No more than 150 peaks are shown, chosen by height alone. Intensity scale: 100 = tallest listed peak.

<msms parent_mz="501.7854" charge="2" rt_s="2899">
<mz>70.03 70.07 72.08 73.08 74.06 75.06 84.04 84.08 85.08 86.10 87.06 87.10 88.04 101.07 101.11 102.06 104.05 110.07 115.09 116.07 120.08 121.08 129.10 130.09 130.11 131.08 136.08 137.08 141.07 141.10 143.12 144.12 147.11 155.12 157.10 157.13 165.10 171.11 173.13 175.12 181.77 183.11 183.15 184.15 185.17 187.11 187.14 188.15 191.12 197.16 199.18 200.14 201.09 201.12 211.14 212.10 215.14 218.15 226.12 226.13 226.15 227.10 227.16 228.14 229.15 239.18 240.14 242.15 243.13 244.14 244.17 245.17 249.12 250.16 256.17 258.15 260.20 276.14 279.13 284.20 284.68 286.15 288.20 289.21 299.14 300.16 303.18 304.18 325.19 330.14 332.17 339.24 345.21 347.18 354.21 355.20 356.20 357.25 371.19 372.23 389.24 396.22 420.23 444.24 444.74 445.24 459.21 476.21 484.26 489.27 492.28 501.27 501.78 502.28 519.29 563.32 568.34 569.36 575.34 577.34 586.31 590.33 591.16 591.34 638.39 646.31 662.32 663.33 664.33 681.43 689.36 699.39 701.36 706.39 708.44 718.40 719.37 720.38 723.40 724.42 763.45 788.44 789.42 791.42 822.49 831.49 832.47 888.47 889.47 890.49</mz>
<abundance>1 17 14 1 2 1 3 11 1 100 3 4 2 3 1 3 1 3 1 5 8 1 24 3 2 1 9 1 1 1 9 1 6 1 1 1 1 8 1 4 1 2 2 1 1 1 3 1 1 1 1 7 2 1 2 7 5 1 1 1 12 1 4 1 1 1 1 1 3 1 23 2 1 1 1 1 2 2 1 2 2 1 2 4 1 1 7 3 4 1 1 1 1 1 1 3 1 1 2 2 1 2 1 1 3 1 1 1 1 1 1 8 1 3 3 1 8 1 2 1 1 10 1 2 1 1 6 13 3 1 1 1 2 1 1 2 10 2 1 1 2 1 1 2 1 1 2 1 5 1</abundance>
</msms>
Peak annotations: 70.07: imm(P) | 84.04: imm(Q-17) | 84.08: imm(K-17) | 85.08: imm(K-17) isotope | 86.10: imm(L/I) | 87.10: imm(L/I) isotope | 101.07: imm(Q) | 101.11: imm(K) | 120.08: imm(F) | 121.08: imm(F) isotope | 129.10: y1-18 | 130.09: y1-17 | 130.11: y1-18 isotope | 143.12: a2 | 144.12: a2 isotope | 147.11: y1 | 171.11: b2 | 201.09: internal Q(+0.98)A | 215.14: internal IQ(+0.98)-28 | 226.12: internal QP | 226.15: y2-18 | 227.16: y2-18 isotope | 243.13: internal IQ(+0.98) | 244.14: internal IQ(+0.98) isotope | 244.17: y2 | 245.17: y2 isotope | 276.14: internal FQ | 284.20: b3 | 300.16: internal GIQ(+0.98) | 354.21: y3-18 | 355.20: y3-17 | 356.20: y3-17 isotope | 371.19: internal GIQ(+0.98)A | 372.23: y3 | 396.22: b4-17 | 476.21: internal Q(+0.98)AFQ | 501.78: prec^2 | 519.29: y4 | 590.33: y5 | 719.37: y6 | 832.47: y7 | 889.47: y8 | 890.49: y8 isotope
Rank 1: LGIQ(+0.98)AFQPK
Match probability: 99%
Molecular formula: C47H75N11O13; Theoretical neutral mass: 1001.5546 Da; Error: +1.7 ppm; Explained intensity: 58%; Cleavages seen: 8 of 8; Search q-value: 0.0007; Stretches of unproven order: none

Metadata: Biological source: Maribacter sp. MAR_2009_72. Experimental condition: strain: MAR_2009_72 (DSM 29384); material: cells; medium: HaHa_100V with 0.3 g/L casamino acids; treatment: galactose; dose: 2 g/L; time: harvest at OD600 0.25. Protease: trypsin. Acquisition: HCD on Q Exactive HF.